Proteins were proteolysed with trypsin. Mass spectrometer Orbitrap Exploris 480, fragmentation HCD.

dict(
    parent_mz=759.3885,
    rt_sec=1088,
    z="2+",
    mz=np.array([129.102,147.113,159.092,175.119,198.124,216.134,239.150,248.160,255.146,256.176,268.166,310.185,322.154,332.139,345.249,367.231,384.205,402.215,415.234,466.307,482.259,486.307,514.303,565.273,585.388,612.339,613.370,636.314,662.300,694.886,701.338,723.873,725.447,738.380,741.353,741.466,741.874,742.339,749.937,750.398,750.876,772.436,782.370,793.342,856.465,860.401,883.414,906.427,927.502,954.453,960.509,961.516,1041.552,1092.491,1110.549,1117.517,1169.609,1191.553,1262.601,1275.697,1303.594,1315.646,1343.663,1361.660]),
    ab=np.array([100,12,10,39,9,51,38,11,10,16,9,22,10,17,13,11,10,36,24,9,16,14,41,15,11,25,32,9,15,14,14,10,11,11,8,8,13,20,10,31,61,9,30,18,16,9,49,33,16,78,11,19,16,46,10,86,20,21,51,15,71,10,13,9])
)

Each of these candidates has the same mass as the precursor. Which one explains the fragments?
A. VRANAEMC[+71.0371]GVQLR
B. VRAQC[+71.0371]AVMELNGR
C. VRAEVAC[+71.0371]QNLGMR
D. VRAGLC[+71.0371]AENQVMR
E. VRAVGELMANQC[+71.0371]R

E, which is VRAVGELMANQC[+71.0371]R. Matched b and y fragment ions: 5 for A, 5 for B, 5 for C, 5 for D and 14 for E.

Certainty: 90%
Assignments: y1 175.119, y5 662.300, y6 793.342, y7 906.427, y9 1092.491, y10 1191.553, y11 1262.601, b2 256.176, b6 612.339, b8 856.465, b9 927.502, b10 1041.552, b11 1169.609, b12 1343.663, y2-NH3 332.139, y12-NH3^2+ 701.338, b2-NH3 239.150, b3-NH3 310.185, precursor-NH3^2+ 750.876